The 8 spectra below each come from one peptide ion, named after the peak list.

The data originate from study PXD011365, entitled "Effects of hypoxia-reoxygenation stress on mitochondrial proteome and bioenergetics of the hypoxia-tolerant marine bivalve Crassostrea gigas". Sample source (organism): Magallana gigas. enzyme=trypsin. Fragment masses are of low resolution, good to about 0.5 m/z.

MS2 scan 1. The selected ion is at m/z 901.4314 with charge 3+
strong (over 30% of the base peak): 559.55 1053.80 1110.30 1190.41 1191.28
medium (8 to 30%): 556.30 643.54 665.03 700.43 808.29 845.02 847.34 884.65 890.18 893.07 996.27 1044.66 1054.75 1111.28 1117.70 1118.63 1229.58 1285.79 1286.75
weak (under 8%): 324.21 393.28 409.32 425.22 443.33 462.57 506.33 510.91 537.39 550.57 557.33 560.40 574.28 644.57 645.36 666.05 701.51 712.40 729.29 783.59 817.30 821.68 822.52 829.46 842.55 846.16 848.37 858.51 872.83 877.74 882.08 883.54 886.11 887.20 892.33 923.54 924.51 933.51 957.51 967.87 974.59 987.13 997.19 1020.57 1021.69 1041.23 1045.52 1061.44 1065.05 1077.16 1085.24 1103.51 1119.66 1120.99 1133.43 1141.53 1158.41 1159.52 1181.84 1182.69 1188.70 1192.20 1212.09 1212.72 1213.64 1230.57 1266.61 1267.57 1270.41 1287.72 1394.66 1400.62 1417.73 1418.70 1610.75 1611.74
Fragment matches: 923.54: y8, 1020.57: y9, 1117.70: y10, 559.55: y10(2+), 1188.70: y11, 1285.79: y12, 643.54: y12(2+), 821.68: y16(2+), 886.11: y17(2+), 996.27: y19(2+), 1053.80: y20(2+), 1110.30: y21(2+), 1190.41: y22(2+), 847.34: y23(3+), 324.21: b2, 1061.44: b8, 890.18: b16(2+), 1044.66: y20-H2O(2+), 700.43: b12-H2O(2+), 1118.63: y10 iso1, 1286.75: y12 iso1
Candidate peptides:
- YC(+57.02)C(+57.02)LDGYEALTAPAPPPPEEKPVK [0.99]
Chemical formula: C121H184N28O38S2; Share of listed intensity explained: 43%

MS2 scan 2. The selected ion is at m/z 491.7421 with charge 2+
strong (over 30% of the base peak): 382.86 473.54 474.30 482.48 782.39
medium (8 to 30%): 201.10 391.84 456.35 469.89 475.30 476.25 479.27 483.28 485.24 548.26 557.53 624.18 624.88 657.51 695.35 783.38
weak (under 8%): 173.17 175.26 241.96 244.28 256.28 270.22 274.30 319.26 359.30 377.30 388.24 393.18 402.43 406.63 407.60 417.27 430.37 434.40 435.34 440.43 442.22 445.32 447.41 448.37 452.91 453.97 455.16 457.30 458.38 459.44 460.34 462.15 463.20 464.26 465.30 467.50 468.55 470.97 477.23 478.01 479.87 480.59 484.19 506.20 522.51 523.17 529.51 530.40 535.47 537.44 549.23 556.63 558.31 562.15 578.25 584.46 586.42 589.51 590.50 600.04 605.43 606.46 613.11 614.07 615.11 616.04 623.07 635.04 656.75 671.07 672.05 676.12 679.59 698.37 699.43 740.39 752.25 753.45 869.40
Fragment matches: 388.24: y3, 548.26: y4, 695.35: y5, 782.39: y6, 391.84: y6(2+), 869.40: y7, 201.10: b2, 382.86: y6-H2O(2+), 270.22: b3-H2O, 173.17: a2, 482.48: p-H2O(2+), 549.23: y4 iso1, 783.38: y6 iso1
Candidate peptides:
- LSSFC(+57.02)NVR [0.99]
Chemical formula: C41H67N13O13S; Share of listed intensity explained: 33%

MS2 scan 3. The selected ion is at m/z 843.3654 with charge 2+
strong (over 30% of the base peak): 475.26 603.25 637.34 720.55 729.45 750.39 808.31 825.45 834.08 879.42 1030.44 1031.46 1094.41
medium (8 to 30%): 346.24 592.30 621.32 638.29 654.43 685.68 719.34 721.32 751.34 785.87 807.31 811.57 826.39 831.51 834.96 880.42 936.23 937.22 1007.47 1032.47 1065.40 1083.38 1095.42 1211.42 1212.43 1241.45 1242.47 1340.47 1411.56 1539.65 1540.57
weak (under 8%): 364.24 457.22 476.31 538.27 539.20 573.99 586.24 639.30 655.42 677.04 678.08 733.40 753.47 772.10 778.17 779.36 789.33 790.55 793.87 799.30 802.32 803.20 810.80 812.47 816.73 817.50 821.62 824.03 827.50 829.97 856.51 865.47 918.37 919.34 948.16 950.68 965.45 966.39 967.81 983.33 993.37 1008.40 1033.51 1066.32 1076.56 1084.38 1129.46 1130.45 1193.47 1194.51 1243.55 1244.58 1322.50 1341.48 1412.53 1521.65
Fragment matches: 346.24: y3, 475.26: y4, 603.25: y5, 750.39: y6, 879.42: y7, 1007.47: y8, 1094.41: y9, 1241.45: y10, 621.32: y10(2+), 685.68: y11(2+), 729.45: y12(2+), 785.87: y13(2+), 592.30: b5, 807.31: b7, 936.23: b8, 1083.38: b9, 1211.42: b10, 1340.47: b11, 1411.56: b12, 1539.65: b13, 457.22: y4-H2O, 586.24: y5-NH3, 733.40: y6-NH3, 789.33: b7-H2O, 918.37: b8-H2O, 1065.40: b9-H2O, 1193.47: b10-H2O, 1322.50: b11-H2O, 1521.65: b13-H2O, 834.08: p-H2O(2+), 476.31: y4 iso1, 751.34: y6 iso1, 880.42: y7 iso1, 937.22: b8 iso1, 1008.40: y8 iso1, 1084.38: b9 iso1, 1095.42: y9 iso1, 1212.43: b10 iso1, 1242.47: y10 iso1, 1341.48: b11 iso1, 1412.53: b12 iso1, 1540.57: b13 iso1
Candidate peptides:
- DISEM(+15.99)SQEFQEAQK [0.99]
Chemical formula: C69H108N18O29S; Share of listed intensity explained: 56%

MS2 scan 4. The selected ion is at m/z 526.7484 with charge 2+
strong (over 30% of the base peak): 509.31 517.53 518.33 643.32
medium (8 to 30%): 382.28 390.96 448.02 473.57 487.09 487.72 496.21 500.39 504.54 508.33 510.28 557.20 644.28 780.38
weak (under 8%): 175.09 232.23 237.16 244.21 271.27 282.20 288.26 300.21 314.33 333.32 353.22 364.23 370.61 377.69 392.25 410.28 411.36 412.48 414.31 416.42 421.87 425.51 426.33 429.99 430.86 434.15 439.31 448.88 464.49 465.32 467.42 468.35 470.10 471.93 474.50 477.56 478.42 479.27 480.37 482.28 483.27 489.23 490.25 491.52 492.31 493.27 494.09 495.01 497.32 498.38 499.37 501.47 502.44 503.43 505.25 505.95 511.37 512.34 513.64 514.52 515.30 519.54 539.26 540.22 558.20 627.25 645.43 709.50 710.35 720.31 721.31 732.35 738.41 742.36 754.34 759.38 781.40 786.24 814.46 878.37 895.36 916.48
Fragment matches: 175.09: y1, 232.23: y2, 333.32: y3, 496.21: y4, 643.32: y5, 780.38: y6, 390.96: y6(2+), 448.02: y7(2+), 410.28: b4, 557.20: b5, 720.31: b6, 878.37: b8, 539.26: b5-H2O, 517.53: p-H2O(2+), 411.36: b4 iso1, 497.32: y4 iso1, 558.20: b5 iso1, 644.28: y5 iso1, 781.40: y6 iso1
Candidate peptides:
- GTNHFYTGR [0.99]
Chemical formula: C46H65N15O14; Share of listed intensity explained: 38%

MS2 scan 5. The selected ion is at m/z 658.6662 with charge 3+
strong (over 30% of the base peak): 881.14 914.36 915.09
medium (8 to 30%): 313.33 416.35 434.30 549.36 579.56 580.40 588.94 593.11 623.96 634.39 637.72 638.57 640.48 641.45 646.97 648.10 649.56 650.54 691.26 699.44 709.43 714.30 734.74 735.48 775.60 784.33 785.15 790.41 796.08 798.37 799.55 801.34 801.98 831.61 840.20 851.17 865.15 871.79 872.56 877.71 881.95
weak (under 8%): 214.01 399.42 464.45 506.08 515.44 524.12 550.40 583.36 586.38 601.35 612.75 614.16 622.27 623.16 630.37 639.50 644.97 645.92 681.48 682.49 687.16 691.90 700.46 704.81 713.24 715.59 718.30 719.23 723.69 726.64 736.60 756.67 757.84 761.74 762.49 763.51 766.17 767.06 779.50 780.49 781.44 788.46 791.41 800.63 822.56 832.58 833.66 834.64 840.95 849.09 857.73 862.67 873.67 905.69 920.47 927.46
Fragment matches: 434.30: y4, 549.36: y5, 790.41: y7, 588.94: y10(2+), 638.57: y11(2+), 831.61: y15(2+), 881.14: y16(2+), 214.01: b2, 313.33: b3, 586.38: b6, 699.44: b7, 798.37: b8, 927.46: b9, 593.11: b11(2+), 799.55: b15(2+), 865.15: b16(2+), 914.36: b17(2+), 416.35: y4-H2O, 550.40: y5 iso1, 700.46: b7 iso1, 791.41: y7 iso1
Candidate peptides:
- NVVSEGLVEQEQLDGMVK [0.99]
Chemical formula: C83H140N22O31S; Share of listed intensity explained: 34%

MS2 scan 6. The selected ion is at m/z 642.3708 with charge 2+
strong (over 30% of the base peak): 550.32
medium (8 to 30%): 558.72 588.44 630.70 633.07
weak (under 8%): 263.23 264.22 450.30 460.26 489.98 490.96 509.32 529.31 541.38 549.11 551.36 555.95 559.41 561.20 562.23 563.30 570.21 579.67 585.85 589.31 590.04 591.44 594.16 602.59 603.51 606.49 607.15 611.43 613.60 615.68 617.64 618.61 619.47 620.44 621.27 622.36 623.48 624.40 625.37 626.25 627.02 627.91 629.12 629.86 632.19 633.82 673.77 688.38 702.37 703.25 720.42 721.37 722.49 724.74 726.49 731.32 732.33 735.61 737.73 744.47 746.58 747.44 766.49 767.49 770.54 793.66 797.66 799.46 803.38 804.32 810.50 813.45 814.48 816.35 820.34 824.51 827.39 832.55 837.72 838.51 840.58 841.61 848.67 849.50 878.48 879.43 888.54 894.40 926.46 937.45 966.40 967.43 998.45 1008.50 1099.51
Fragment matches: 702.37: y6, 816.35: y7, 1099.51: y10, 550.32: y10(2+), 633.07: p-H2O(2+)
Candidate peptides:
- ALPSVNLELATR [0.99]
Chemical formula: C56H98N16O18; Share of listed intensity explained: 36%

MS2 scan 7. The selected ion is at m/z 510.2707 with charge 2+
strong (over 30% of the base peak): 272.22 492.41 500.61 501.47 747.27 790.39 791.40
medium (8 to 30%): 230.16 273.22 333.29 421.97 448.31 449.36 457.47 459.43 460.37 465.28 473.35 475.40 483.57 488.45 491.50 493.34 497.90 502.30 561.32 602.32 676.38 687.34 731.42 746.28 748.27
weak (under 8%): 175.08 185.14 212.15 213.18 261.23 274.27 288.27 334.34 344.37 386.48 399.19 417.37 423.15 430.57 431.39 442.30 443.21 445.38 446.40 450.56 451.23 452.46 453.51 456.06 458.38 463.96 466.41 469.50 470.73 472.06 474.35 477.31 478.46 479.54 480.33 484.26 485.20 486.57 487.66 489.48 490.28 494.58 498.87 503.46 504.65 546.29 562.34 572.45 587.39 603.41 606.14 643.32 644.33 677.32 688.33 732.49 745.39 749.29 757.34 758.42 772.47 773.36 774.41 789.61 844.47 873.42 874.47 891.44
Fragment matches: 333.29: y3, 448.31: y4, 561.32: y5, 676.38: y6, 790.39: y7, 230.16: b2, 687.34: b6, 873.42: b8, 272.22: y5-H2O(2+), 773.36: y7-NH3, 212.15: b2-H2O, 442.30: b4-NH3, 757.34: b7-NH3, 501.47: p-H2O(2+), 562.34: y5 iso1, 677.32: y6 iso1, 688.33: b6 iso1, 791.40: y7 iso1, 874.47: b8 iso1
Candidate peptides:
- TKNDIDSVK [0.99]
Chemical formula: C42H74N12O17; Share of listed intensity explained: 41%

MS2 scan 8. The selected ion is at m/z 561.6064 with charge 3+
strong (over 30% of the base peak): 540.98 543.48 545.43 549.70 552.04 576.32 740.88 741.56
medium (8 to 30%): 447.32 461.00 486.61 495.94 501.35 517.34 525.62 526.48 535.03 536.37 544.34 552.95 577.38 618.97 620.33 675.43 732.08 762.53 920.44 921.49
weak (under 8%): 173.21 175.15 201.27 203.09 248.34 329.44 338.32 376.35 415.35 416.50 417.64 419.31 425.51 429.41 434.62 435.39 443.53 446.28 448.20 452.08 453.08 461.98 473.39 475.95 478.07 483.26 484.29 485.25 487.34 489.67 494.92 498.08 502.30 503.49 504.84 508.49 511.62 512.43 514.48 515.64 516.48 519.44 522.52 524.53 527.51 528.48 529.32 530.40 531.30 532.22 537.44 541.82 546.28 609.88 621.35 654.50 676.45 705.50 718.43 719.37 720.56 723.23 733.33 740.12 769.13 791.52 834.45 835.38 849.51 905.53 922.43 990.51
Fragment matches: 376.35: y3, 447.32: y4, 576.32: y5, 675.43: y6, 762.53: y7, 849.51: y8, 740.88: y14(2+), 203.09: b2, 517.34: b5, 834.45: b8, 618.97: b12(2+), 718.43: b14(2+), 732.08: y14-H2O(2+), 495.94: b10-H2O(2+), 545.43: b11-H2O(2+), 175.15: a2, 448.20: y4 iso1, 577.38: y5 iso1, 676.45: y6 iso1, 835.38: b8 iso1
Candidate peptides:
- TTADKSETSSVEAQTK [0.99]
Chemical formula: C67H115N19O31; Share of listed intensity explained: 26%